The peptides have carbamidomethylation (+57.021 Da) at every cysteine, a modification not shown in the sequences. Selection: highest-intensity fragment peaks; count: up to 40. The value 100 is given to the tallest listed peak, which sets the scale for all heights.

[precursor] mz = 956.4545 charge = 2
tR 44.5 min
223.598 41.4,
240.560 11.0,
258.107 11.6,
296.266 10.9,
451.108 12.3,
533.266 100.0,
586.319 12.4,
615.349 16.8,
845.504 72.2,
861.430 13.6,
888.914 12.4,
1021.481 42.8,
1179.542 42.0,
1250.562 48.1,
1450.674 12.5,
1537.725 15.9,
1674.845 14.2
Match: TSSVSSLASACTGGIPSSSR
Certainty: fairly high, 90%
Modifications: only the fixed ones
Elemental formula: C75H130N24O32S
Mass error: -3.1 ppm
Explained intensity: 58%
Cleavages seen: 7 of 19
Order taken from the database: T1-V4, S6-L7, S9-A10, T12-I15, P16-R20
Explained peaks: 258.107 [b3-H2O]; 533.266 [y5]; 861.430 [y9]; 1021.481 [y10]; 1179.542 [y12]; 1250.562 [y13]; 1450.674 [y15]; 1537.725 [y16]

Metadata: Derived from Mus musculus. For digestion, trypsin was used. Note that the data were acquired on Q Exactive HF with HCD fragmentation.